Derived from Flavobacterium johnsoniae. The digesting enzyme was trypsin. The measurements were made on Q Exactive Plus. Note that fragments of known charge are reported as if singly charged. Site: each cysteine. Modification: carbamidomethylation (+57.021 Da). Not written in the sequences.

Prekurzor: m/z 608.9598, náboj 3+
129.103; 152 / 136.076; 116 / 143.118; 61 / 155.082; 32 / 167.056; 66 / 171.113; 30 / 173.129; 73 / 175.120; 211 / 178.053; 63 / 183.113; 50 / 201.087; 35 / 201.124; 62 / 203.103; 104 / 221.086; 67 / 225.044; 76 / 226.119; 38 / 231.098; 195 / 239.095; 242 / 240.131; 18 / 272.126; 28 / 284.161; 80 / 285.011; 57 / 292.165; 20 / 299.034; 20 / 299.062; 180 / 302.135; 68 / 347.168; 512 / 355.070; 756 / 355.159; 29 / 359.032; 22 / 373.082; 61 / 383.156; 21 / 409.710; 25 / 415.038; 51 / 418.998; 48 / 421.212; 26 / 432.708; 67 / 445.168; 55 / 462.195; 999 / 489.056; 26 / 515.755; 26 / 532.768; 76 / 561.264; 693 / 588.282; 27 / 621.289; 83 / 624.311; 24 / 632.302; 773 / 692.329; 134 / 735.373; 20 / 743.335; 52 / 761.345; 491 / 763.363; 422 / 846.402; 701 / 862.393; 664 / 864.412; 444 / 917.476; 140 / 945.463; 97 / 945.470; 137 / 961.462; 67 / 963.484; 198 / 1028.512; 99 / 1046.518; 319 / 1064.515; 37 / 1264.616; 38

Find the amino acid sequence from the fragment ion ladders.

The precursor appears at m/z 608.9598 with charge 3+; its neutral mass is 1823.858 Da.

With water plus a proton (19.018) as the starting point, the y ladder from the C-terminus reads:
y1 175.120: +156.102 = R
y3 347.168: +172.048 = tentatively D + G, order unknown
y4 462.195: +115.027 = tentatively D
y5 561.264: +99.069 = V
y6 632.302: +71.038 = A
y7 761.345: +129.043 = E
y8 862.393: +101.048 = T
y9 961.462: +99.069 = V
From the final y ion to the full peptide (MH+): 863.40 = an open gap

Here is the b series, read from the N-terminus and starting from a proton (1.007):
b2 292.165: +291.158 = tentatively K + Y, order unknown
b3 421.212: +129.047 = E
b5 621.289: +200.077 = tentatively A + E, order unknown
b6 692.329: +71.040 = A
b7 763.363: +71.034 = A
b8 864.412: +101.049 = T
b9 963.484: +99.072 = V
b? 1264.616: +301.132 = an open gap

The steps fix [291.158]E[200.077]AATVTEAV[115.027][172.048]R, where a mass stands for residues that they leave open.

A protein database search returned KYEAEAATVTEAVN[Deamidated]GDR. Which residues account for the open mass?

KY weighs 291.158, for the gap of 291.158.
AE weighs 200.080, for the gap of 200.077.
N[Deamidated] weighs 115.027, for the gap of 115.027.
GD weighs 172.048, for the gap of 172.048.
Calculated mass 1823.854 Da; observed 1823.858 Da.

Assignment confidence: 99%
Labelled peaks:
- imm(Y), 136.076
- int. AV-CO, 143.118
- int. AV, 171.113
- int. TV-CO, 173.129
- y1, 175.120
- int. TV-H2O, 183.113
- int. EA, 201.087
- int. TV, 201.124
- int. TE-CO, 203.103
- int. TE, 231.098
- int. AEA, 272.126
- b2, 292.165
- int. TEA, 302.135
- y3, 347.168
- b3, 421.212
- b8++, 432.708
- y4-NH3, 445.168
- y4, 462.195
- b10++, 532.768
- y5, 561.264
- b11-H2O++, 588.282
- b5, 621.289
- y6, 632.302
- b6, 692.329
- a7, 735.373
- y7-H2O, 743.335
- y7, 761.345
- b7, 763.363
- b8-H2O, 846.402
- y8, 862.393
- b8, 864.412
- b9-H2O, 945.470
- y9, 961.462
- b9, 963.484
- b10-H2O, 1046.518
- b12, 1264.616